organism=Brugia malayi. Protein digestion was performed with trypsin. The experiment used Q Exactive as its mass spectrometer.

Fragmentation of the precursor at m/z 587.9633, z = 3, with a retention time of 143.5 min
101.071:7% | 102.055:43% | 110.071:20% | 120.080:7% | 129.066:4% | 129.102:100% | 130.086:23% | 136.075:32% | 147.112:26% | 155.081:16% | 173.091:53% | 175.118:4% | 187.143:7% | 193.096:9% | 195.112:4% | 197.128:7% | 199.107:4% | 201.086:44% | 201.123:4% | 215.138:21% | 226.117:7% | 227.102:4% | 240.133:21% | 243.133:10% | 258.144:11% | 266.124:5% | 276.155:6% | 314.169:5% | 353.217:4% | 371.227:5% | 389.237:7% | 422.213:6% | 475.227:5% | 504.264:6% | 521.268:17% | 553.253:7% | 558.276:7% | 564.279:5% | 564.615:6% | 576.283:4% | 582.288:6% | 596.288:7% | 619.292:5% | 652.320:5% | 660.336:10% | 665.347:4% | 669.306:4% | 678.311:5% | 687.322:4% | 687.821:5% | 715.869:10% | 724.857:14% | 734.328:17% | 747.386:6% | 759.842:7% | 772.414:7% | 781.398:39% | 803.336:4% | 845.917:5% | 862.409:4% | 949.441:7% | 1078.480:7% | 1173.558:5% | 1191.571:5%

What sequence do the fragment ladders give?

The precursor ion (m/z 587.9633, charge 3+) has a neutral mass of 1760.868 Da.

Take water plus a proton (19.018) as the start and read the y series from the C-terminus:
y1 147.112: +128.094 = K
y2 276.155: +129.043 = E
y3 389.237: +113.082 = L/I
y4 504.264: +115.027 = D
y5 619.292: +115.028 = D
y6 747.386: +128.094 = K
y7 862.409: +115.023 = D
y8 949.441: +87.032 = S
y9 1078.480: +129.039 = E
y10 1191.571: +113.091 = L/I
Gap from the last y ion to MH+: 570.30 = unidentified residues

b ions, from the N-terminus, starting at a proton (1.007):
b2 201.086: +200.079 = a gap that could be A + E
b3 314.169: +113.083 = L/I

Across the two ladders, b 314.169 to the complement of y 1191.571: 257.14 = a gap that could be E + K, or R + T

That gives [gap 200.079]L[gap 257.14]LESDKDDLEK; these steps do not settle the rest. Mass does not tell L from I, so L stands for either.

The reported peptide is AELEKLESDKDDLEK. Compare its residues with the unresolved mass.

AE accounts for the 200.079 gap (calc. 200.080).
EK accounts for the 257.14 gap (calc. 257.138).
Whole peptide: calculated 1760.868 Da, measured 1760.868.

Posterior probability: 0.99
Peak identities: 129.102 -> y1-H2O; 173.091 -> a2; 201.086 -> b2; 102.055 -> immonium E; 781.398 -> y13^2+; 147.112 -> y1; 130.086 -> y1-NH3; 215.138 -> int(EL-CO); 521.268 -> y13^3+; 724.857 -> y12^2+; 258.144 -> y2-H2O; 243.133 -> int(EL); 660.336 -> y11^2+; 1078.480 -> y9; 389.237 -> y3; 596.288 -> y10^2+; 949.441 -> y8; 276.155 -> y2; 504.264 -> y4; 582.288 -> p-NH3^3+; 747.386 -> y6; 564.615 -> y14^3+ isotope; 1191.571 -> y10; 619.292 -> y5; 475.227 -> y8^2+; 687.821 -> b12^2+ isotope; 678.311 -> b12-H2O^2+; 314.169 -> b3; 371.227 -> y3-H2O; 845.917 -> y14^2+; 564.279 -> y14^3+; 1173.558 -> y10-H2O; 687.322 -> b12^2+; 862.409 -> y7